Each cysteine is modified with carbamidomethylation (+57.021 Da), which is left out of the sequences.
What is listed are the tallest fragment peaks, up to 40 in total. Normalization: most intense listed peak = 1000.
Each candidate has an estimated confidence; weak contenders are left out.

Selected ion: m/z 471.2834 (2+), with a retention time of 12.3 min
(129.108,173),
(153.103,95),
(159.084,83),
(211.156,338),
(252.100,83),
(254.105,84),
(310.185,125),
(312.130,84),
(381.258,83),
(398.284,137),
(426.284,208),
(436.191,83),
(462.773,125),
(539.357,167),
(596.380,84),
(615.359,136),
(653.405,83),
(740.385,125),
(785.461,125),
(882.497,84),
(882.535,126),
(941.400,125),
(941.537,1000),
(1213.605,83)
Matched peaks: 426.284 b4 | 539.357 b5 | 398.284 a4 | 615.359 y6 | 310.185 b3-NH3 | 462.773 p-NH3²⁺ | 785.461 y8 | 596.380 b6 | 653.405 b7
Hits:
1. RVAVLGGNR [0.99]
PTMs: none; Formula: C39H72N16O11; Calculated monoisotopic mass: 940.5566 Da; Precursor error: -4.7 ppm; Explained intensity: 31%; Bond coverage: 6 of 8; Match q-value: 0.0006; Order taken from the database: V2-A3, N8-R9

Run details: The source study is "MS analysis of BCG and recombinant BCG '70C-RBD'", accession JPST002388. Sample conditions: organism: Mycobacterium bovis BCG; medium: Sauton medium; extract: SDS-PAGE gel band, in-gel trypsin digest. Protease for the digest: trypsin. Analysis was carried out on TripleTOF 5600.